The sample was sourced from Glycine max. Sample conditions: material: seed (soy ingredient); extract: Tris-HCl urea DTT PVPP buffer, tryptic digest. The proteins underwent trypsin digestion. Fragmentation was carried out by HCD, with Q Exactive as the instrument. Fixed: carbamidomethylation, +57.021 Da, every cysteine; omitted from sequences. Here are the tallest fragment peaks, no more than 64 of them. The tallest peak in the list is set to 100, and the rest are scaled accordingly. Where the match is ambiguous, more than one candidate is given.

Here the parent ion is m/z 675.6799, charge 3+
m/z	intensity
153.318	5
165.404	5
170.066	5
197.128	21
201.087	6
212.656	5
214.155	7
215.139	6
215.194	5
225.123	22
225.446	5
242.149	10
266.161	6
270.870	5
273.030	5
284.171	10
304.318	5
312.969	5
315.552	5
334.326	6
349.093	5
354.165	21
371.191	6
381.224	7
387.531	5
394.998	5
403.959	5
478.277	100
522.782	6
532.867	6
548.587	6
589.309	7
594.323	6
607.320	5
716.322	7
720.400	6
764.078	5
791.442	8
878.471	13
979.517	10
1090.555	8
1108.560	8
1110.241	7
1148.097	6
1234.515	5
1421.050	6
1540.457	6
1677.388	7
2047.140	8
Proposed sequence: QLELQYAAETSALEPPHK, 99%
Elemental formula: C90H141N23O30; Monoisotopic mass: 2024.0215 Da; Error: -1.8 ppm; Bonds covered: 11 of 17; Neutral mass: 2024.018 Da; Order not shown by the fragments: Q1-L2, L4-A8, H17-K18
Peaks accounted for: 284.171 -> y2+ | 381.224 -> y3+ | 478.277 -> y4+ | 607.320 -> y5+ | 720.400 -> y6+ | 791.442 -> y7+ | 878.471 -> y8+ | 979.517 -> y9+ | 1108.560 -> y10+ | 242.149 -> b2+ | 371.191 -> b3+ | 266.161 -> y2-H2O+ | 589.309 -> y5-H2O+ | 1090.555 -> y10-H2O+ | 225.123 -> b2-NH3+ | 354.165 -> b3-NH3+ | 594.323 -> b5-H2O+ | 214.155 -> a2+ | 201.087 -> int(AE)